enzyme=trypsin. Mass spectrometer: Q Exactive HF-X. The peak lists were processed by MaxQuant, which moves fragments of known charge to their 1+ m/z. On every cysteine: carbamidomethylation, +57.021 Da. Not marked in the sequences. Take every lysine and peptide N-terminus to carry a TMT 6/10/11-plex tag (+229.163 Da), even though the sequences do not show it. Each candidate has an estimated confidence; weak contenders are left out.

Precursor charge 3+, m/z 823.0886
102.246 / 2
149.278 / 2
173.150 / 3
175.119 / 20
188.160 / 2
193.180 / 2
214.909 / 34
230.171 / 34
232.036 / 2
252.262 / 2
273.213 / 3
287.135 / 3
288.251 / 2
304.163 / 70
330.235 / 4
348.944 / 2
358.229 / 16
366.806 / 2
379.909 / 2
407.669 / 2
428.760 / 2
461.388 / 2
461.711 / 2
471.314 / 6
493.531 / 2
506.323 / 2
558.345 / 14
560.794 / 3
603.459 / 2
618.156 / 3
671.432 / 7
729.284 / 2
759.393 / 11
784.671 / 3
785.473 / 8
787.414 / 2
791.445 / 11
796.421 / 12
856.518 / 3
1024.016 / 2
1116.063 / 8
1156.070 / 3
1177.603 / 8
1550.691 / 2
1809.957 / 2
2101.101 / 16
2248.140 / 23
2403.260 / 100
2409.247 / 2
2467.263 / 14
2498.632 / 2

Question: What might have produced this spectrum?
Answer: QLSLNAQESM[Oxidation]KNTEDER
How sure: confident

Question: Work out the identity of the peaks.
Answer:
mz,ion
175.119,y1
230.171,cleaved tag
287.135,y2-NH3
304.163,y2
330.235,a1
358.229,b1
471.314,b2
558.345,b3
560.794,y7 2+
671.432,b4
785.473,b5
856.518,b6
2467.263,precursor

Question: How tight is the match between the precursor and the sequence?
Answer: The calculated m/z equals 823.0881; accordingly, the error equals +0.6 ppm.

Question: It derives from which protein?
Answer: Nesprin-2 (SYNE2, Q8WXH0), residues 2418 to 2434.

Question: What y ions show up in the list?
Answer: y1, y2 and y7.